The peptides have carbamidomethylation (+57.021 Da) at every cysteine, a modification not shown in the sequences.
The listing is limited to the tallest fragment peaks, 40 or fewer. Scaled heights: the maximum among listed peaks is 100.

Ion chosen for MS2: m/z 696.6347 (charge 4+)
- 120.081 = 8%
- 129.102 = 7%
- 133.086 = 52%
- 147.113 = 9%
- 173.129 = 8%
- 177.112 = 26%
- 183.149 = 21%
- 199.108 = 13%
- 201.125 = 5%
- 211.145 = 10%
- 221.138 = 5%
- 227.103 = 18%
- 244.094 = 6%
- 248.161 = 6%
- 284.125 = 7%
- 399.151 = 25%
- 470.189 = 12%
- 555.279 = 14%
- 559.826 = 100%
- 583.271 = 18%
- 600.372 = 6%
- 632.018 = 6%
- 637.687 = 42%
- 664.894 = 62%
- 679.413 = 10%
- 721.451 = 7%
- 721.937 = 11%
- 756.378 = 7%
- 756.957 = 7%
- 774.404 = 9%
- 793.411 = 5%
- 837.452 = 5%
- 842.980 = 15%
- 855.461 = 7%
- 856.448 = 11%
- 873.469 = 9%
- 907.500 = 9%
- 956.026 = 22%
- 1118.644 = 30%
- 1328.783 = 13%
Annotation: 129.102 y1-H2O+, 147.113 y1+, 173.129 internal VT-CO, 183.149 internal LP-CO, 199.108 internal PE-CO, 201.125 internal VT, 211.145 internal LP, 227.103 internal PE, 244.094 internal GDA, 248.161 y2+, 284.125 internal PEG, 399.151 internal PEGD, 470.189 internal PEGDA, 559.826 y11++, 583.271 internal PEGDAL, 600.372 y6+, 637.687 y19+++, 664.894 y13++, 756.957 y15++, 774.404 b8+, 842.980 y17++, 855.461 b9-H2O+, 856.448 b9-NH3+, 873.469 b9+, 907.500 y18++, 956.026 y19++, 1118.644 y11+, 1328.783 y13+
Leading candidate: STLNTSGLVPEGDALPIPGAHRPGVVTK (0.90)
Calculated mass: 2782.4977 Da; Mass error: +4.3 ppm; Bond coverage: 10 of 27; Taxon: Homo sapiens; Precursor neutral mass: 2782.510 Da; Order not shown by the fragments: S1-L8, G12-D13, A14-L15, P16-I17, P18-R22, P23-V26

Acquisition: In terms of species, the sample is from Homo sapiens. Conditions of this sample: method: Q Exactive, LC-MS/MS. Fragmentation was carried out by HCD.